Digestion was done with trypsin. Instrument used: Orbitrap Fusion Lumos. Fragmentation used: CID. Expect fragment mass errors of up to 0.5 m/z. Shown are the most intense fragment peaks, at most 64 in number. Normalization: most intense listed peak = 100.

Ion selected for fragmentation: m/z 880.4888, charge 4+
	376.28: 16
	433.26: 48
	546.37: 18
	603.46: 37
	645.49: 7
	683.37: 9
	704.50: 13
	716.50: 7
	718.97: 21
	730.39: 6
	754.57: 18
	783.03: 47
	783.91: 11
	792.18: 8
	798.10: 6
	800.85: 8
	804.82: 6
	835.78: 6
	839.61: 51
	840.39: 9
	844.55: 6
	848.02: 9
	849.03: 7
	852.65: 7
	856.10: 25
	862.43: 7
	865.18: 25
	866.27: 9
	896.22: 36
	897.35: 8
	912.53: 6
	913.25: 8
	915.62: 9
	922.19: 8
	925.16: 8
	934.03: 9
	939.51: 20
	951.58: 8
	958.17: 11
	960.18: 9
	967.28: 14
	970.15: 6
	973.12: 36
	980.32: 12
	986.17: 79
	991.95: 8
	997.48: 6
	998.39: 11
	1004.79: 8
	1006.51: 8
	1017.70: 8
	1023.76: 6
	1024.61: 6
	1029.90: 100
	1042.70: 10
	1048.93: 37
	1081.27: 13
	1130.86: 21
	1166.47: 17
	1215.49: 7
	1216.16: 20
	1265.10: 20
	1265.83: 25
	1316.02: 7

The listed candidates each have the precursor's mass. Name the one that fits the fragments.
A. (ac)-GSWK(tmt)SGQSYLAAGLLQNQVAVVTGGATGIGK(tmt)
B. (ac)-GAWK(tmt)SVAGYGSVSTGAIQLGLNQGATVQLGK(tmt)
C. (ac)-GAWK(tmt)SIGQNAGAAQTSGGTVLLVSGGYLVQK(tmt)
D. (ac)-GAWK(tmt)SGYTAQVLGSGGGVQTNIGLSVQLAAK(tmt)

A = (ac)-GSWK(tmt)SGQSYLAAGLLQNQVAVVTGGATGIGK(tmt). The matched b and y ions number 22 for A, 7 for B, 3 for C and 5 for D.

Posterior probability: 0.99
Fragment annotation:
376.28,y1
433.26,y2
546.37,y3
603.46,y4
683.37,b10^2+
704.50,y5
718.97,b11^2+
730.39,b4
754.57,b12^2+
783.03,b13^2+
792.18,y15-H2O^2+
800.85,y15^2+
839.61,b14^2+
856.10,y16-H2O^2+
865.18,y16^2+
896.22,b15^2+
912.53,y17-H2O^2+
960.18,b16^2+
1006.51,y19^2+
1081.27,b18^2+
1130.86,b19^2+
1166.47,b20^2+
1265.10,b22^2+